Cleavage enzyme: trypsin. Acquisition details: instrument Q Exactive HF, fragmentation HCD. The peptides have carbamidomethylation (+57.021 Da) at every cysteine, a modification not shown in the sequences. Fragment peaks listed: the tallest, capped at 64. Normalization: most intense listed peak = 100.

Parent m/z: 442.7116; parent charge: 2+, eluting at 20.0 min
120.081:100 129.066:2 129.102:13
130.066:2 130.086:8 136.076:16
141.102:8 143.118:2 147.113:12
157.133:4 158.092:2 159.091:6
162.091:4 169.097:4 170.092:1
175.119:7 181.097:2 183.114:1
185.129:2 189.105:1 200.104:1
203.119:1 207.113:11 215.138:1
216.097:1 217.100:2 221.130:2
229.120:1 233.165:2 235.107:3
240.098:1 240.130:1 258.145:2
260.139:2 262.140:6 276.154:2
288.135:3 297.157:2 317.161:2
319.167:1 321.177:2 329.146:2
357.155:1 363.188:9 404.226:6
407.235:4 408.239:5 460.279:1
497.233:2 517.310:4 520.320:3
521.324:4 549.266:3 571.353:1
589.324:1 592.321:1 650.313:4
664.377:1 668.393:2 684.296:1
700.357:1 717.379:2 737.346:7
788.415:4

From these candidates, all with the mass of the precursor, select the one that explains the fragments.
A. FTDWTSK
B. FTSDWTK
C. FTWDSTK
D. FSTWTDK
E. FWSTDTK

Answer: D

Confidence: confident
Assignments:
  147.113 y1
  262.140 y2
  363.188 y3
  549.266 y4
  650.313 y5
  737.346 y6
  235.107 b2
  129.102 y1-H2O
  130.086 y1-NH3
  217.100 b2-H2O
  207.113 a2
  260.139 internal TW-CO
  288.135 internal TW
  120.081 Imm-F
  159.091 Imm-W